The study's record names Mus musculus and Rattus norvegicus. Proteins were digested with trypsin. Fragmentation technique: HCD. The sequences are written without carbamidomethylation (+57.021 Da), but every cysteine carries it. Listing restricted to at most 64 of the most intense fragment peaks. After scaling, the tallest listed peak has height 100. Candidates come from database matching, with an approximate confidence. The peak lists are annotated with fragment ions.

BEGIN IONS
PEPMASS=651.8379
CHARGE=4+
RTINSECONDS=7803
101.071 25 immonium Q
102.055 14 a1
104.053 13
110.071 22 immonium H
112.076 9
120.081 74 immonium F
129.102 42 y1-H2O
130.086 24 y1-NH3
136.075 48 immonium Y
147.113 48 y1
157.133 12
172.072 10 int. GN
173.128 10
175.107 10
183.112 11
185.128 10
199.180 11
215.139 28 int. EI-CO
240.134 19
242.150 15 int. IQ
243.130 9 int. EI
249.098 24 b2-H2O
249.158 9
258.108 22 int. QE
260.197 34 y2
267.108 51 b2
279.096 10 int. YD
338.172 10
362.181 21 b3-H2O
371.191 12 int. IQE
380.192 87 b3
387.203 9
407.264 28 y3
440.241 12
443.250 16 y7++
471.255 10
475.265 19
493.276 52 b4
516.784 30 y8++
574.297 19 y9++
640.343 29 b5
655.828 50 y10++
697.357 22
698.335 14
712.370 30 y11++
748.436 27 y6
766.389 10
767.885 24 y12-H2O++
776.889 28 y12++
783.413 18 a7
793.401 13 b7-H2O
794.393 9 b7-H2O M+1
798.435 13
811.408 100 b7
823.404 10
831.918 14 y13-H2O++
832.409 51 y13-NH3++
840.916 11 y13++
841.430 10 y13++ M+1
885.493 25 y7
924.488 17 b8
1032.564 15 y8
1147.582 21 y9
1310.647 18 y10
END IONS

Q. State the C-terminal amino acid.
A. Lysine, i.e. K.

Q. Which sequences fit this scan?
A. EHIIFGNIQEIYDFHNNIFLK (99%)